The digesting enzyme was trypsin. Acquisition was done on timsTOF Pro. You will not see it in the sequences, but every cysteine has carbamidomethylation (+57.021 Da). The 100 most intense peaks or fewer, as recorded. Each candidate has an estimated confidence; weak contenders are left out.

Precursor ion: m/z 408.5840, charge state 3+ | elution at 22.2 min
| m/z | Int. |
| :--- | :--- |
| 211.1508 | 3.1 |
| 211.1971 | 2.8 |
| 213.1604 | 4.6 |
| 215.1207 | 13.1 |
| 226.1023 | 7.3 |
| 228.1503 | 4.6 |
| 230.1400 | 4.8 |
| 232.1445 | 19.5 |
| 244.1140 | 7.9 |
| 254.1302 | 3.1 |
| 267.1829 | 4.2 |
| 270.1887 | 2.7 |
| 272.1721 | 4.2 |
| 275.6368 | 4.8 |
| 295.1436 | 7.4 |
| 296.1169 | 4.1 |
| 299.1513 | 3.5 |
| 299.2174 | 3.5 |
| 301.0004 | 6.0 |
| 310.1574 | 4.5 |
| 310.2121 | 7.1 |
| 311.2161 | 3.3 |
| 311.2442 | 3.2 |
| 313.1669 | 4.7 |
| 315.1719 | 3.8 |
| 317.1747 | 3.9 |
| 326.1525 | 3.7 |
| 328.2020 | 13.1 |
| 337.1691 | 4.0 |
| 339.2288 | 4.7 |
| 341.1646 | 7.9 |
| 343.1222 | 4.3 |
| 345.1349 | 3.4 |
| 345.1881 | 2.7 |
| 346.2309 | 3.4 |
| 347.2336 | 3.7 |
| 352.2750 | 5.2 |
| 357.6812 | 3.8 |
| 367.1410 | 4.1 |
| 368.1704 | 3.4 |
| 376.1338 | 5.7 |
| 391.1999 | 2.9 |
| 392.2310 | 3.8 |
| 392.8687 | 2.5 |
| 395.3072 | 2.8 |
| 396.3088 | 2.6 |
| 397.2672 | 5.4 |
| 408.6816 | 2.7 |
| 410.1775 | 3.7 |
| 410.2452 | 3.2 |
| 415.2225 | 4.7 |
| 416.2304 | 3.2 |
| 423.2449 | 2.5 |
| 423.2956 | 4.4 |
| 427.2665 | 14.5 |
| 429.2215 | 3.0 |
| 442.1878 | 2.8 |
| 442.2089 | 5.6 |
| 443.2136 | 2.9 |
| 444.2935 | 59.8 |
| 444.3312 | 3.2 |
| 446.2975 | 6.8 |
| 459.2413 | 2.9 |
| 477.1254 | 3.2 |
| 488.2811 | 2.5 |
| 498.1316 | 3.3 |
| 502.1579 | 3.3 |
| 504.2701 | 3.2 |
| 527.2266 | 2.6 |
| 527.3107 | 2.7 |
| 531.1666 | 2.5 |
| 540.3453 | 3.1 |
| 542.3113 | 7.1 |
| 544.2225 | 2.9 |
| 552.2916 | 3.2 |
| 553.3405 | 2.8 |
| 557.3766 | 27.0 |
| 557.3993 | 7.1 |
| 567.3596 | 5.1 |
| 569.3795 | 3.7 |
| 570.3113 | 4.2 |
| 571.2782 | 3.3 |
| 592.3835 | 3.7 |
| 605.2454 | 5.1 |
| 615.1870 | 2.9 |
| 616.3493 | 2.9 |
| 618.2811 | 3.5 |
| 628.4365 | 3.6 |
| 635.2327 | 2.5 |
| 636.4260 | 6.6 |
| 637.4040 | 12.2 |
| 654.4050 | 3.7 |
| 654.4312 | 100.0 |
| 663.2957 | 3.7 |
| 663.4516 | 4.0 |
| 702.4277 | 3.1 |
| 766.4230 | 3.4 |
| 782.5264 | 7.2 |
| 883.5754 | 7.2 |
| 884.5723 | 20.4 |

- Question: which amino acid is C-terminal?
  Arginine, symbol R.

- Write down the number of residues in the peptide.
  Residue count: 11.

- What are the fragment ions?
  - int(IV), 213.16
- int(PIV), 310.21
- int(PIV) iso1, 311.22
- a3, 313.17
- y3-NH3, 328.20
- b3, 341.16
- int(WTK), 416.23
- int(PIVI), 423.30
- y4-NH3, 427.27
- b4, 442.21
- b4 iso1, 443.21
- y4, 444.29
- b5-H2O, 552.29
- y5, 557.38
- y6-NH3, 637.40
- y6, 654.43
- y7, 782.53
- y8, 883.58

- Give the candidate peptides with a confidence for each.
  PGWTKPIVIGR, probability 0.99

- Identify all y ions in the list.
  y4, y5, y6, y7 and y8.

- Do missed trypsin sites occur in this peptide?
  No missed sites.

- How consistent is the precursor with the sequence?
  A theoretical m/z of 408.5802 puts the error at +9.4 ppm.

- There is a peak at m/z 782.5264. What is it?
  The ion observed at m/z 782.5264 is y7. It represents the last 7 residues (KPIVIGR), charge 1+.